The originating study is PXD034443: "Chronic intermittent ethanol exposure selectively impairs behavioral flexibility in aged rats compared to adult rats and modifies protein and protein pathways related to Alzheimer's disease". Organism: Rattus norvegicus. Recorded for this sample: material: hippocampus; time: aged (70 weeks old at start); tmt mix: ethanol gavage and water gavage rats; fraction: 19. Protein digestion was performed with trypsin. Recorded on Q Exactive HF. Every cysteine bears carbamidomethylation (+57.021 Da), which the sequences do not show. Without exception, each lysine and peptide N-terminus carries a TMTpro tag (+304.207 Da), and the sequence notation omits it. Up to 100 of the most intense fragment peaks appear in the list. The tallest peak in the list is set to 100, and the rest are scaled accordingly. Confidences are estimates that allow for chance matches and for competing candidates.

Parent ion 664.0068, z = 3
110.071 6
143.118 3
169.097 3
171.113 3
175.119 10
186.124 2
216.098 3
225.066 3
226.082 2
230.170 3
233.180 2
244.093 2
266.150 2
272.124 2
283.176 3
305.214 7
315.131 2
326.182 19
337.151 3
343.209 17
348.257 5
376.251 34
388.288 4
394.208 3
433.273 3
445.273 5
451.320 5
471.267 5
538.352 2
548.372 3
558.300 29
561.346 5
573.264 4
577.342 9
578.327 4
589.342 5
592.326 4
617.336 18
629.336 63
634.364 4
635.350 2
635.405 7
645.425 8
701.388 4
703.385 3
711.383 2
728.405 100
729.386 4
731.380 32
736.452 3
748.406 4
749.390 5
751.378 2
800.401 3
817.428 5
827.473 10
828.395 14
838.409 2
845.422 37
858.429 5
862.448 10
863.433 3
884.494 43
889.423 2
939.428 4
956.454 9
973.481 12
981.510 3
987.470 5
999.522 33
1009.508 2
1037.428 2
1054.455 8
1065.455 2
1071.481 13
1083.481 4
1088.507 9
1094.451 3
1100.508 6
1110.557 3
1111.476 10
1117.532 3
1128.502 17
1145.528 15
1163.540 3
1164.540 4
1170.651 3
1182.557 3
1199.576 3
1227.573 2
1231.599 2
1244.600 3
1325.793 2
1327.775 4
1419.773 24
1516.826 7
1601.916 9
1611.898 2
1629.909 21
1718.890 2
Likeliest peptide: AW[+15.9949]GNNQDGVVASQPAR
ID confidence: 90%
Other contenders: nothing close
Molecular formula: C78[13C]7H133N25[15N]2O28; Calculated mass: 1988.9989 Da; Error: -0.2 ppm; Explained intensity: 62%; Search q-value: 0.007; Source protein: Synaptosomal-associated protein 25 (Snap25, P60881); Protein positions: 104-119; Organism: Rattus norvegicus; Precursor neutral mass: 1988.999 Da
Peak identities: 143.118 = internal VA-CO, 169.097 = internal PA, 171.113 = internal VA, 175.119 = y1, 216.098 = internal SQ, 244.093 = internal QD, 272.124 = internal DGV, 305.214 = intact tag, 326.182 = y3-NH3, 343.209 = y3, 348.257 = a1, 376.251 = b1, 471.267 = y4, 558.300 = y5, 578.327 = b2, 617.336 = b3-H2O, 629.336 = y6, 635.350 = b3, 711.383 = y7-NH3, 728.405 = y7, 731.380 = b4-H2O, 749.390 = b4, 827.473 = y8, 845.422 = b5-H2O, 863.433 = b5, 884.494 = y9, 973.481 = b6-H2O, 981.510 = y10-H2O, 999.522 = y10, 1088.507 = b7-H2O, 1110.557 = y11-NH3, 1145.528 = b8-H2O, 1163.540 = b8, 1164.540 = b8 13C, 1244.600 = b9-H2O